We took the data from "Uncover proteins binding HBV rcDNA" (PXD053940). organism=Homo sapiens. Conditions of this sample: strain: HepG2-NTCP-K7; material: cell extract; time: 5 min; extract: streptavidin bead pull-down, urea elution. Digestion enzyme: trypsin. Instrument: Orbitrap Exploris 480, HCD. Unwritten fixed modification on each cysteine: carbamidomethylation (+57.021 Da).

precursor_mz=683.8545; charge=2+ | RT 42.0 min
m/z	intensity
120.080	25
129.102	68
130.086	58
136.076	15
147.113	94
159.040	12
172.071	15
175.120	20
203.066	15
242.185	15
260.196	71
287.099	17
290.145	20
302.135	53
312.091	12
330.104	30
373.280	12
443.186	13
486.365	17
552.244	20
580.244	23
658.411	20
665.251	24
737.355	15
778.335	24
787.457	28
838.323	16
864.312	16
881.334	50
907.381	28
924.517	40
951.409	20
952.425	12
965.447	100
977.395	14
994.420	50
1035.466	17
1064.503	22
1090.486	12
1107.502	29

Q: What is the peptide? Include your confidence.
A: [Carbamyl]-DGNLHEGDIILK
Chance of being right: 85%

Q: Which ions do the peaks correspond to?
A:
m/z 129.102: y1-H2O
m/z 130.086: y1-NH3
m/z 147.113: y1
m/z 159.040: b1
m/z 172.071: internal GN
m/z 242.185: y2-H2O
m/z 260.196: y2
m/z 312.091: b3-H2O
m/z 330.104: b3
m/z 373.280: y3
m/z 443.186: b4
m/z 486.365: y4
m/z 580.244: b5
m/z 658.411: y6
m/z 787.457: y7
m/z 864.312: b8-NH3
m/z 881.334: b8
m/z 924.517: y8
m/z 977.395: b9-NH3
m/z 994.420: b9
m/z 1090.486: b10-NH3
m/z 1107.502: b10

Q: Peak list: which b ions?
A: b1, b3, b4, b5, b8, b9 and b10.